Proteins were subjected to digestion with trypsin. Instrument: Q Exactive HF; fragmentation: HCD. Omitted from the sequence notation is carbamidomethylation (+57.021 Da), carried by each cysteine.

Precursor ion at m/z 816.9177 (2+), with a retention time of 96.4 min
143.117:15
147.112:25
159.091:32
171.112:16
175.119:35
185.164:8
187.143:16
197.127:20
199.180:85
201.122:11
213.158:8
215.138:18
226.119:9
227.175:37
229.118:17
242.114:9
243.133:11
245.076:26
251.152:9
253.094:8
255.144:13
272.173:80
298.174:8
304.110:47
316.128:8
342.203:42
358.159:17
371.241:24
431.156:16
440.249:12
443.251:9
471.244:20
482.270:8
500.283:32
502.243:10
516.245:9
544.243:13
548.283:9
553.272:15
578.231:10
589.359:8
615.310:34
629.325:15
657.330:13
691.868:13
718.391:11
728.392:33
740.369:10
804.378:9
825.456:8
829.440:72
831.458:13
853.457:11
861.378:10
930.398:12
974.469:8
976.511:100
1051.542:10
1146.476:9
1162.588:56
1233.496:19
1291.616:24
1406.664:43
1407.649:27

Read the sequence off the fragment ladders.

The 2+ precursor ion, m/z 816.9177, has neutral mass 1631.821 Da.

The y series is read from the C-terminus and starts from water plus a proton (19.018):
y1 175.119: +156.101 = R
y2 272.173: +97.054 = P
y3 371.241: +99.068 = V
y4 500.283: +129.042 = E
y5 615.310: +115.027 = D
y6 728.392: +113.082 = L/I
y7 829.440: +101.048 = T
y8 976.511: +147.071 = F
y9 1162.588: +186.077 = W
y10 1291.616: +129.028 = E
Intact peptide (MH+) less the final y ion: 341.21 = a gap, left open

The b series is read from the N-terminus and starts from a proton (1.007):
b2 227.175: +226.168 = maybe L/I + L/I
b3 342.203: +115.028 = D
b4 471.244: +129.041 = E
b5 657.330: +186.086 = W

Combined: <gap 226.168>DEWFTLDEVPR. These steps give only the mass of each gap. L is written for L/I.

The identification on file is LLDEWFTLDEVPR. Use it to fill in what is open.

Gap 226.168 -> LL (226.168)
The peptide's calculated mass is 1631.820 Da.

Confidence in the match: very high
Annotated peaks: 175.119 (y1+ +R); 272.173 (y2+ +P); 371.241 (y3+ +V); 500.283 (y4+ +E); 615.310 (y5+ +D); 728.392 (y6+ +L); 829.440 (y7+ +T); 976.511 (y8+ +F); 1162.588 (y9+ +W); 1291.616 (y10+ +E); 1406.664 (y11+ +D); 227.175 (b2+ +LL); 342.203 (b3+ +D); 471.244 (b4+ +E); 657.330 (b5+ +W); 804.378 (b6+ +F); 255.144 (y2-NH3+); 482.270 (y4-H2O+); 199.180 (a2+); 443.251 (a4+); 629.325 (a5+); 187.143 (TL-CO internal); 197.127 (VP internal); 201.122 (LD-CO internal); 215.138 (TL internal); 229.118 (LD internal); 245.076 (DE internal); 316.128 (EW internal); 358.159 (LDE internal); 431.156 (DEW internal); 544.243 (LDEW internal); 548.283 (WFTL internal); 159.091 (immonium W)